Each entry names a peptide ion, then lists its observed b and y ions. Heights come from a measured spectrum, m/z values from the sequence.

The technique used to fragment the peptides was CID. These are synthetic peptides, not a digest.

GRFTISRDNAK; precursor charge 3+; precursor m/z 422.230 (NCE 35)
467.249  100 "b8 2+"; 559.789  89 "b10 2+"; 524.270  58 "b9 2+";
526.280  23 "y9 2+"; 332.193  23 "y3"; 462.246  14 "b4";
409.735  11 "b7 2+"; 147.113  9 "y1"; 575.330  6 "b5";
218.150  4 "y2"; 690.353  4 "y6"; 214.130  4 "b2";
447.220  3 "y4"; 452.746  3 "y8 2+"; 345.680  3 "y6 2+";
361.198  1 "b3"; 662.362  1 "b6"; 603.321  1 "y5";
231.627  1 "b4 2+"; 803.437  1 "y7"; 331.685  1 "b6 2+";
302.164  1 "y5 2+"; 288.169  1 "b5 2+"; 604.331  1 "y10 2+";
904.485  1 "y8"; 818.463  1 "b7"; 181.103  1 "b3 2+";
224.114  1 "y4 2+"; 1047.533  1 "b9"; 1051.553  1 "y9";
933.490  1 "b8"

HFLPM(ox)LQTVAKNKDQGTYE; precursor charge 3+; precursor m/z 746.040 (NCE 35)
919.951  100 "y16 2+"; 976.493  65 "y17 2+"; 1050.027  58 "y18 2+";
820.435  37 "b14 2+"; 285.135  29 "b2"; 954.416  27 "y8";
597.251  19 "y5"; 1153.548  17 "y10"; 642.307  16 "b5";
963.499  16 "b17 2+"; 398.219  15 "b3"; 1154.603  15 "b10";
884.464  14 "b15 2+"; 492.752  12 "b8 2+"; 1082.511  10 "y9";
1083.566  10 "b9"; 912.975  9 "b16 2+"; 755.391  8 "b6";
883.449  8 "b7"; 712.278  7 "y6"; 871.425  7 "y15 2+";
311.124  7 "y2"; 577.278  7 "y10 2+"; 577.805  7 "b10 2+";
840.373  7 "y7"; 677.336  7 "y12 2+"; 1045.030  6 "b18 2+";
984.497  6 "b8"; 321.657  4 "b5 2+"; 626.812  4 "y11 2+";
1353.664  4 "y12"; 1252.617  4 "y11"; 541.759  3 "y9 2+";
542.286  3 "b9 2+"; 698.874  3 "b12 2+"; 469.193  3 "y4";
797.907  3 "y14 2+"; 762.921  2 "b13 2+"; 442.228  2 "b7 2+";
378.199  2 "b6 2+"; 495.271  2 "b4"; 1282.698  1 "b11";
412.171  1 "y3"; 248.139  1 "b4 2+"; 477.712  1 "y8 2+";
1481.723  1 "y13"; 1594.807  1 "y14"; 1396.741  1 "b12";
1838.895  1 "y16"

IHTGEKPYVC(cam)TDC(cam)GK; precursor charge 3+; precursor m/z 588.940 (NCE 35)
757.834  100 "y13 2+"; 707.310  27 "y12 2+"; 251.150  19 "b2";
580.240  16 "y5"; 364.165  12 "y3"; 740.270  9 "y6";
550.231  8 "y9 2+"; 1099.455  5 "y9"; 614.278  4 "y10 2+";
839.339  4 "y7"; 809.853  3 "b14 2+"; 701.327  3 "b12 2+";
826.364  3 "y14 2+"; 781.342  3 "b13 2+"; 352.198  3 "b3";
513.274  2 "b9 2+"; 538.262  2 "b5"; 479.192  2 "y4";
763.410  1 "b7"; 678.800  1 "y11 2+"; 666.357  1 "b6";
463.740  1 "b8 2+"; 1002.402  1 "y8"; 240.100  1 "y4 2+";
420.173  1 "y7 2+"; 370.639  1 "y6 2+"; 643.814  1 "b11 2+";
501.705  1 "y8 2+"; 204.134  1 "y2"; 205.113  1 "b4 2+";
382.208  1 "b7 2+"; 1025.542  1 "b9"; 409.219  1 "b4";
926.473  1 "b8"; 182.586  1 "y3 2+"; 1227.550  1 "y10";
1356.592  1 "y11"; 1413.614  1 "y12"

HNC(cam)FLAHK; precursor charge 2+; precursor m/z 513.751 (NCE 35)
775.392  100 "y6"; 743.329  79 "b6"; 889.435  74 "y7";
880.388  60 "b7"; 440.698  59 "b7 2+"; 445.221  38 "y7 2+";
468.293  29 "y4"; 252.109  24 "b2"; 355.209  22 "y3";
672.292  21 "b5"; 284.172  13 "y2"; 615.361  12 "y5";
388.200  11 "y6 2+"; 559.208  7 "b4"; 412.140  6 "b3";
280.108  6 "b4 2+"; 308.184  2 "y5 2+"; 147.113  1 "y1"

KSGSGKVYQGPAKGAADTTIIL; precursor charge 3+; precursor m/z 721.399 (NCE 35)
959.505  100 "b20 2+"; 678.380  65 "y14 2+"; 902.963  14 "b19 2+";
1016.047  7 "b21 2+"; 1017.547  6 "y21 2+"; 245.186  4 "y2";
580.807  3 "b12 2+"; 801.915  3 "b17 2+"; 644.854  3 "b13 2+";
744.402  2 "b16 2+"; 852.439  2 "b18 2+"; 468.251  1 "b9 2+";
974.031  1 "y20 2+"; 644.373  1 "b7"; 945.520  1 "y19 2+";
807.436  1 "b8"; 545.288  1 "b11 2+"; 545.304  1 "b6";
873.493  1 "y17 2+"; 585.840  1 "y12 2+"; 935.495  1 "b9";
675.392  1 "y6"; 809.446  1 "y16 2+"; 496.762  1 "b10 2+";
560.365  1 "y5"; 992.516  1 "b10"; 874.488  1 "y9";
404.222  1 "b8 2+"; 358.270  1 "y3"; 459.318  1 "y4";
614.351  1 "y13 2+"; 902.004  1 "y18 2+"; 537.314  1 "y11 2+";
817.467  1 "y8"; 1160.606  1 "b12"; 417.209  1 "b5";
746.429  1 "y7"; 322.690  1 "b7 2+"; 1227.694  1 "y13";
1002.583  1 "y10"; 1170.673  1 "y12"; 360.188  1 "b4";
216.134  1 "b2"; 1288.701  1 "b13"; 501.795  1 "y10 2+";
1073.620  1 "y11"; 1089.569  1 "b11"; 1416.759  1 "b15";
1355.753  1 "y14"; 1518.816  1 "y15"; 273.156  1 "b3"

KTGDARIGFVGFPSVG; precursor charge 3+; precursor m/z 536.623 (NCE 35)
506.261  100 "y5"; 717.380  18 "b14 2+"; 625.338  15 "b12 2+";
473.235  10 "b5"; 359.193  6 "y4"; 766.915  3 "b15 2+";
673.864  2 "b13 2+"; 523.293  1 "b10 2+"; 175.108  1 "y2";
402.198  1 "b4"; 551.804  1 "b11 2+"; 563.282  1 "y6";
262.140  1 "y3"; 740.383  1 "y15 2+"; 662.351  1 "y7";
603.835  1 "y12 2+"; 371.714  1 "b7 2+"; 400.225  1 "b8 2+";
689.859  1 "y14 2+"; 629.337  1 "b6"; 661.349  1 "y13 2+";
315.172  1 "b6 2+"; 568.317  1 "y11 2+"; 866.441  1 "y9";
799.442  1 "b8"; 742.421  1 "b7"; 230.150  1 "b2";
979.525  1 "y10"; 809.419  1 "y8"; 237.121  1 "b5 2+";
1102.600  1 "b11"; 287.171  1 "b3"; 1249.669  1 "b12"

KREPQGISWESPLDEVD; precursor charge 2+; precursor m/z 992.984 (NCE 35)
812.410  100 "b14 2+"; 926.465  62 "b16 2+"; 1211.617  44 "b10";
876.931  44 "b15 2+"; 809.463  35 "b7"; 687.320  20 "y6";
1298.649  19 "b11"; 928.937  16 "y16 2+"; 774.352  16 "y7";
1082.574  12 "b9"; 754.896  11 "b13 2+"; 903.394  11 "y8";
639.357  8 "b5"; 896.495  8 "b8"; 1176.505  6 "y10";
1571.722  6 "y14"; 696.379  6 "b6"; 414.246  5 "b3";
1089.474  4 "y9"; 649.828  3 "b11 2+"; 1623.812  3 "b14";
1346.611  3 "y12"; 1508.786  3 "b13"; 698.354  2 "b12 2+";
606.312  2 "b10 2+"; 1700.765  2 "y15"; 511.299  2 "b4";
1856.866  2 "y16"; 1289.590  1 "y11"; 1395.702  1 "b12";
285.203  1 "b2"; 590.267  1 "y5"; 477.183  1 "y4";
362.156  1 "y3"; 1752.855  1 "b15"; 1474.670  1 "y13"